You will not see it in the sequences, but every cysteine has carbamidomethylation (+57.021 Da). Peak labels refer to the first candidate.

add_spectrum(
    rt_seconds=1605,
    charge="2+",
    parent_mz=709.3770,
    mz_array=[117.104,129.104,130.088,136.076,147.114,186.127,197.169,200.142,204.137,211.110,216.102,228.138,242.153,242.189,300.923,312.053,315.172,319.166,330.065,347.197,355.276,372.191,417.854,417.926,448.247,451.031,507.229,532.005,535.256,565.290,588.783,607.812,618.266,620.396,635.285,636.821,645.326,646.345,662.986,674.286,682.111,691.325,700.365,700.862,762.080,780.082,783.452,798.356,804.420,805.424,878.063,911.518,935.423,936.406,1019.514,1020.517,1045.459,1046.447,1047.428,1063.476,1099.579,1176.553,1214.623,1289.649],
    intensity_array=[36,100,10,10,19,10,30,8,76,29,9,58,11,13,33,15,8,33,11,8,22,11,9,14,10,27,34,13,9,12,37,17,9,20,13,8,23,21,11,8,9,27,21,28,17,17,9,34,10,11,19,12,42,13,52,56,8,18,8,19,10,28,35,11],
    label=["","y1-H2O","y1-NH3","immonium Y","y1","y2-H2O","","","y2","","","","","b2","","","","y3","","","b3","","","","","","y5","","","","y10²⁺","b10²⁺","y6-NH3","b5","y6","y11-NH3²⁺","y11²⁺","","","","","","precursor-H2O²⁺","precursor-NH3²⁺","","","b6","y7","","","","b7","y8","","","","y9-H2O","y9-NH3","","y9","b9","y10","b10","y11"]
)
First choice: KIIQHYQGMDGK [99%]
Modified residues: none
Precursor error: +14.9 ppm
Bond coverage: 10 of 11
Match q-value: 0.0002
From protein: Glutamine--fructose-6-phosphate aminotransferase [isomerizing] (glmS, A0AAW9JYT9)
Position in protein: 267-278
Order not fixed by the main ion series: G8-M9

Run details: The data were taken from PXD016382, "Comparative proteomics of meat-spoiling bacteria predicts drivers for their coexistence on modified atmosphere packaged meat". Peptides were generated by digestion with trypsin. Fragment spectra were generated by HCD and measured on Q Exactive HF-X.